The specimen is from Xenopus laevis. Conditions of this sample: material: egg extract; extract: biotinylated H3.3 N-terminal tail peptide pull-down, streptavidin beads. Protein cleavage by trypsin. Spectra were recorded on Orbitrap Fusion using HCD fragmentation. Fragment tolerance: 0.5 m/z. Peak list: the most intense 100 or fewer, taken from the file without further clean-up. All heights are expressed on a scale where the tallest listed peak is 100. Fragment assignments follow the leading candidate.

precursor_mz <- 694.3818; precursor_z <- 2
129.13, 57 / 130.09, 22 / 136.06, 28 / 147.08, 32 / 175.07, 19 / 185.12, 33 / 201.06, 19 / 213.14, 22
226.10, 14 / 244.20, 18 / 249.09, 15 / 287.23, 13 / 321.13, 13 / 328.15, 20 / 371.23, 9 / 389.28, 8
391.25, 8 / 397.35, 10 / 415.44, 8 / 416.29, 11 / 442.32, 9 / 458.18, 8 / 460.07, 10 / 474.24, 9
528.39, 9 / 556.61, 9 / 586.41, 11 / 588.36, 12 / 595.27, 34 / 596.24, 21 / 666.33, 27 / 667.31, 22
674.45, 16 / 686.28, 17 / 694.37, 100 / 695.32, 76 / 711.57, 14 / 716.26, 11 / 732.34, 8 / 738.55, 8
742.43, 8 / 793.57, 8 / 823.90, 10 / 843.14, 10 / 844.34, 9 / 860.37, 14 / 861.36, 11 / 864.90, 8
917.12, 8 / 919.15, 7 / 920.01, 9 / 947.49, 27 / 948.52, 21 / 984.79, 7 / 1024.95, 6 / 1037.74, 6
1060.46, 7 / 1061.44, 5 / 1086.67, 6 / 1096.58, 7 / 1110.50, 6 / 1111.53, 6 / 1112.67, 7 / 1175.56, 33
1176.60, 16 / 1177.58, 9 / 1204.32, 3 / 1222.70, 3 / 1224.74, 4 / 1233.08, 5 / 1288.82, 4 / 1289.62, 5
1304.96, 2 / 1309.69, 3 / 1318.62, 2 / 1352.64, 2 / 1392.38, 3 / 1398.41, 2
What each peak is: 147.08 [y1] | 416.29 [y3] | 674.45 [y5] | 860.37 [y6] | 947.49 [y7] | 474.24 [y7++] | 1060.46 [y8] | 1175.56 [y9] | 588.36 [y9++] | 1288.82 [y10] | 213.14 [b2] | 328.15 [b3] | 129.13 [y1-H2O] | 1224.74 [b10-NH3] | 185.12 [a2] | 1061.44 [y8 isotope] | 1176.60 [y9 isotope]
Proposed peptide: VLDLSWEELRK
Assignment confidence: firm, 99%
Formula: C63H102N16O19 | Monoisotopic mass: 1386.7507 Da | Error: -1.2 ppm | Explained intensity: 29% | Observed mass: 1386.749 Da